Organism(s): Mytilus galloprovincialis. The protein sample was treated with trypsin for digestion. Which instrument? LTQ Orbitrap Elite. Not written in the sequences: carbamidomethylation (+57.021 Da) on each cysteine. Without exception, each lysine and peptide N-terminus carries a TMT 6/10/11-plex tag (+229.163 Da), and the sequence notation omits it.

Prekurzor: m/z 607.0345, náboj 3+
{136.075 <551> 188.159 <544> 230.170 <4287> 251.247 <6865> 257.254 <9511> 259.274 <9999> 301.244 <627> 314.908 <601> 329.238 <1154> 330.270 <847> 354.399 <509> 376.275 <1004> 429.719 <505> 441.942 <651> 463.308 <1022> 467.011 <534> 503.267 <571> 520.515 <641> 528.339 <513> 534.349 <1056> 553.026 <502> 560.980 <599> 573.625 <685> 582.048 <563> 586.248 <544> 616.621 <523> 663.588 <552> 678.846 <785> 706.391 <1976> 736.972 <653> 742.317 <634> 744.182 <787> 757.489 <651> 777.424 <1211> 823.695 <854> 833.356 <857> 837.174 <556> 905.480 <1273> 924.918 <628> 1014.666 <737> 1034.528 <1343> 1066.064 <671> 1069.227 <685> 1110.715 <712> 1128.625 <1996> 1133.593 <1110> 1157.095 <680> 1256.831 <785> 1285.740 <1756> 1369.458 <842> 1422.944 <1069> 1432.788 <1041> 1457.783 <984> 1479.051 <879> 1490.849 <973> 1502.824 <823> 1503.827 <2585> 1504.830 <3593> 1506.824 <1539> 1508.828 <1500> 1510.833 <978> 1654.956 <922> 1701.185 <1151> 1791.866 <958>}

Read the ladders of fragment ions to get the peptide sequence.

Precursor record: m/z 607.0345 | charge 3+ | neutral mass 1818.082 Da.

y ions read from the C-terminal end; the starting point is water plus a proton (19.018):
y1 376.275: +357.257 = K(+229.16)
y2 463.308: +87.033 = S
y3 534.349: +71.041 = A
y5 706.391: +172.042 = a gap that fits D + G (order open)
y6 777.424: +71.033 = A
y? 905.480: +128.056 = a gap that fits Q, or A + G (order open)
y? 1034.528: +129.048 = E
y? 1133.593: +99.065 = V
y? 1490.849: +357.256 = K(+229.16)
What is left from the last y ion to MH+: 328.24 = V with the terminal +229.16

Beginning at a proton (1.007), read the b ions from the N-terminus:
b1 329.238: +328.231 = V with the terminal +229.16
b? 1285.740: +956.502 = residues left unassigned
Subtracting water and the last b ion from MH+: 515.34 = residues left unassigned

These singly charged ions give only part of the sequence: VKVE<gap 128.056>A<gap 172.042>ASK.

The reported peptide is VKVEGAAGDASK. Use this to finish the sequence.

- GA: calculated 128.059, observed 128.056
- GD: calculated 172.048, observed 172.042
Whole peptide: calculated 1818.082 Da, measured 1818.082.

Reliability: 0.99
Annotation:
376.275: y1 +K
463.308: y2 +S
534.349: y3 +A
706.391: y5 +GD
777.424: y6 +A
905.480: y8 +GA
1034.528: y9 +E
1133.593: y10 +V
1490.849: y11 +K
329.238: b1 +V
1285.740: b9
301.244: a1
230.170: tag ion